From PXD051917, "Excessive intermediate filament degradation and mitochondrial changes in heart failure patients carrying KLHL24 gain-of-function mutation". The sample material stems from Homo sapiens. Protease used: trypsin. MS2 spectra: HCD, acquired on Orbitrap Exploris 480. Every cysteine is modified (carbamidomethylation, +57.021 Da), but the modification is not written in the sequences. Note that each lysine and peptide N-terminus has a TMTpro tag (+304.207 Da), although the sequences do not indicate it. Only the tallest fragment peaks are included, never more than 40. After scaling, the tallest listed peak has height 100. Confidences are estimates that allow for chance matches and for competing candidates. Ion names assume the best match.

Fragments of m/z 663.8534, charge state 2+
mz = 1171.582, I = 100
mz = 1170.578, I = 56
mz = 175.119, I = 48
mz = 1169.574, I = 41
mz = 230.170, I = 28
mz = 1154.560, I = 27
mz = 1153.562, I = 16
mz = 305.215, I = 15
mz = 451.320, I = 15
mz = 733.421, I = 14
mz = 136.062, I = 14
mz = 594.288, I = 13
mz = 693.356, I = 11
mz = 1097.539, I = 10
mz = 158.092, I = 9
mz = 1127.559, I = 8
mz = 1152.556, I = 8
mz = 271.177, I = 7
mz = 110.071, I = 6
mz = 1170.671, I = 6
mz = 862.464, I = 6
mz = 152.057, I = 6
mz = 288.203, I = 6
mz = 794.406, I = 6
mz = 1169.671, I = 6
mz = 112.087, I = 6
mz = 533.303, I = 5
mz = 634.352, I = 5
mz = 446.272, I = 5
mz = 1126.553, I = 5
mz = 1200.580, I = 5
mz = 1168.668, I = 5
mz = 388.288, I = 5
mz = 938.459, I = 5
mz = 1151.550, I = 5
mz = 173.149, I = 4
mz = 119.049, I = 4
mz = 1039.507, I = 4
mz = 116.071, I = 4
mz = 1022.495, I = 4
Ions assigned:
y1 +R	175.12
y2 +L	288.20
y4 +GT	446.27
y5 +S	533.30
y6 +T	634.35
y7 +V	733.42
y8 +E	862.46
b2 +CE	594.29
b3 +V	693.36
b4 +T	794.41
b6 +SG	938.46
b7 +T	1039.51
y1-NH3	158.09
y2-NH3	271.18
immonium R-NH3	112.09
whole tag	305.22
Best candidate: CEVTSGTLR
Confidence in the match: 99%
Calculated mass: 1325.6934 Da
Error: -0.9 ppm
Bond coverage: 8 of 8
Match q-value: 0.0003
Source protein: von Willebrand factor A domain-containing protein 8 (VWA8, A3KMH1)
Residues: 724-732
Protein's organism: Homo sapiens
Observed mass: 1325.692 Da
Order not shown by the fragments: none